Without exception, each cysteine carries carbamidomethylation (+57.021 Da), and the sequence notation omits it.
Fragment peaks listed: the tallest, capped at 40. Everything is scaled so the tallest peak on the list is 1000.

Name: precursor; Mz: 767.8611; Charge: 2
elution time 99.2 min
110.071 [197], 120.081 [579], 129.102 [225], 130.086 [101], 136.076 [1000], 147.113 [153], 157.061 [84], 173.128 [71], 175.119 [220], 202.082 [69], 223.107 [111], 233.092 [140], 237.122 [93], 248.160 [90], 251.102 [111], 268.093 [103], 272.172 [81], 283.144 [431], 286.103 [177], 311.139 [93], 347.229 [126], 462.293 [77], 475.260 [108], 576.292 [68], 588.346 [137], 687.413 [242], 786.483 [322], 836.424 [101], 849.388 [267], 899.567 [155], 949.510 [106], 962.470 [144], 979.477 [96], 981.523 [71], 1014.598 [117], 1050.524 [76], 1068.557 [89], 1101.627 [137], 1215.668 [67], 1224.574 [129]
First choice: FYSSASGDEMISLK [high, 90%]
Modifications: none; Theoretical neutral mass: 1533.7021 Da; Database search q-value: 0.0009; Stretches of unproven order: F1-Y2, S3-A5, S6-I11, S12-L13
Fragment annotation:
147.113  y1
347.229  y3
979.477  y9
1224.574  y12
311.139  b2
129.102  y1-18
130.086  y1-17
283.144  a2
223.107  int. YS-28
233.092  int. YS-18
251.102  int. YS
120.081  imm(F)
136.076  imm(Y)

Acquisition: The biological material was derived from Schistosoma mansoni. Protease used: trypsin.